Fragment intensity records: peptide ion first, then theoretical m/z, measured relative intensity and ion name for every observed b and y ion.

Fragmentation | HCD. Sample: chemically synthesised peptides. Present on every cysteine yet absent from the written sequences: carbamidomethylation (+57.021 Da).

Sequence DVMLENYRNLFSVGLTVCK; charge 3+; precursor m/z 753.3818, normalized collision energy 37
136.075   65 "imm. Y"
147.113   39 "y1"
215.103   82 "b2"
307.143   100 "y2"
346.143   30 "b3"
406.212   32 "y3"
507.260   25 "y4"
620.344   10 "y5"
677.365   45 "y6"
776.433   11 "y7"
900.459   12 "y15^2"
1010.534   13 "y9"
1135.520   13 "b9"

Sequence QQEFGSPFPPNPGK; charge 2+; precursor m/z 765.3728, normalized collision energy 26
147.113   6 "y1"
204.134   3 "y2"
257.124   14 "b2"
301.187   39 "y3"
386.167   9 "b3"
427.232   6 "y8^2"
512.283   9 "y5"
533.235   3 "b4"
590.257   2 "b5"
609.336   100 "y6"
677.289   6 "b6"
853.457   71 "y8"
921.410   7 "b8"
940.489   15 "y9"
997.510   43 "y10"
1144.579   19 "y11"
1229.559   3 "b11"
1273.621   21 "y12"

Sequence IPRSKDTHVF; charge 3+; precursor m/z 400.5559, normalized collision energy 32
166.086   37 "y1"
211.144   3 "b2"
265.155   20 "y2"
402.214   5 "y3"
468.257   56 "b8^2"
503.261   8 "y4"
517.791   4 "b9^2"
543.788   100 "y9^2"
697.399   5 "b6"

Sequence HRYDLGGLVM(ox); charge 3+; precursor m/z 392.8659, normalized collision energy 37
147.587   4 "b2^2"
166.053   96 "y1"
265.122   5 "y2"
286.632   82 "b4^2"
294.167   11 "b2"
343.174   4 "b5^2"
371.685   21 "b6^2"
400.196   30 "b7^2"
457.231   3 "b3"
572.258   33 "b4"
685.342   3 "b5"
742.363   5 "b6"
799.385   100 "b7"
912.469   7 "b8"

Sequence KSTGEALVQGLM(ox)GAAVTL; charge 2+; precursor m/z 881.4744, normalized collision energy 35
132.102   14 "y1"
216.134   5 "b2"
233.150   100 "y2"
317.182   5 "b3"
332.218   6 "y3"
457.751   7 "b9^2"
486.261   35 "b10^2"
503.246   28 "b5"
542.803   18 "b11^2"
574.283   47 "b6"
616.321   30 "b12^2"
644.832   27 "b13^2"
680.350   13 "b14^2"
687.367   60 "b7"
786.436   74 "b8"
914.494   39 "b9"
971.516   51 "b10"
1084.600   43 "b11"
1231.635   5 "b12"
1359.694   4 "b14"
1430.731   7 "b15"

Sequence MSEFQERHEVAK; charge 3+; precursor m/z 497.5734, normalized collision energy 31
147.113   9 "y1"
218.150   8 "y2"
219.080   5 "b2"
317.218   5 "y3"
348.122   1 "b3"
434.735   1 "y7^2"
498.765   3 "y8^2"
572.299   17 "y9^2"
583.320   2 "y5"
587.751   3 "b9^2"
636.820   24 "y10^2"
672.804   2 "b11^2"
680.336   100 "y11^2"
996.522   1 "y8"